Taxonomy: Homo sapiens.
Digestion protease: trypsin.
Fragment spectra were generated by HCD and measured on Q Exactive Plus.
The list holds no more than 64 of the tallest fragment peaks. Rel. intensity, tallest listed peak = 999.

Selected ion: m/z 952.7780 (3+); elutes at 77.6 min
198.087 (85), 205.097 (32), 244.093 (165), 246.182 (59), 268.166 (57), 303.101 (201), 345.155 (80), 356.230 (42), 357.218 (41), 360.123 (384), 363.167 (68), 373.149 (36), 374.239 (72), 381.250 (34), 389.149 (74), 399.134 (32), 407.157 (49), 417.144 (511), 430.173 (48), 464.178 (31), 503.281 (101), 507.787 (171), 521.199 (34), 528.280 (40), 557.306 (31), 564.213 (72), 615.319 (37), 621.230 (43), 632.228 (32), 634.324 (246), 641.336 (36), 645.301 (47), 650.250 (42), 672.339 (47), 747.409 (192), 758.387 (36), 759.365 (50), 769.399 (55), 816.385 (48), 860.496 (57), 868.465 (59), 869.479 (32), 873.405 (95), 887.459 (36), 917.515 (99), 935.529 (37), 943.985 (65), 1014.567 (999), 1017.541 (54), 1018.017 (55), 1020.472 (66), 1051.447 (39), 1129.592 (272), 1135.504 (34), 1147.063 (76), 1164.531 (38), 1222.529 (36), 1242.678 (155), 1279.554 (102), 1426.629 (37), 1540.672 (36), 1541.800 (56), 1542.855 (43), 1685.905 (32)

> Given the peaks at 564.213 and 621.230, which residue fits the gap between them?
gap=57.017; residue=glycine (G); residue mass=57.021

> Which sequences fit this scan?
(+42.01)-MEGGFGSDFGGSGSGK(+114.04)LDPGLIMEQVK 99%

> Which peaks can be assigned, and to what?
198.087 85 none
205.097 32 internal-GF
244.093 165 internal-EGG
246.182 59 y2
268.166 57 internal-PGL
303.101 201 b2
345.155 80 none
356.230 42 y3-H2O
357.218 41 none
360.123 384 b3
363.167 68 none
373.149 36 none
374.239 72 y3
381.250 34 internal-PGLI
389.149 74 a4
399.134 32 b4-H2O
407.157 49 internal-FGSD
417.144 511 b4
430.173 48 none
464.178 31 none
503.281 101 y4
507.787 171 y9(2+)
521.199 34 none
528.280 40 internal-GK(+114.04)LD
557.306 31 none
564.213 72 b5
615.319 37 none
621.230 43 b6
632.228 32 none
634.324 246 y5
641.336 36 internal-PGLIME
645.301 47 none
650.250 42 none
672.339 47 none
747.409 192 y6
758.387 36 none
759.365 50 none
769.399 55 none
816.385 48 none
860.496 57 y7
868.465 59 none
869.479 32 none
873.405 95 none
887.459 36 none
917.515 99 y8
935.529 37 none
943.985 65 y18(2+)
1014.567 999 y9
1017.541 54 none
1018.017 55 none
1020.472 66 none
1051.447 39 none
1129.592 272 y10
1135.504 34 none
1147.063 76 y22(2+)
1164.531 38 none
1222.529 36 none
1242.678 155 y11
1279.554 102 none
1426.629 37 none
1540.672 36 none
1541.800 56 none
1542.855 43 none
1685.905 32 y15

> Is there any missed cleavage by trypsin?
None were missed.

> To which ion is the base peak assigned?
You are looking at y9 at m/z 1014.567, which corresponds to the last 9 residues (PGLIMEQVK), charge 1+.

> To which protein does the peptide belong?
Mitochondrial import inner membrane translocase subunit Tim13 (TIMM13, Q9Y5L4), residues 1 to 27.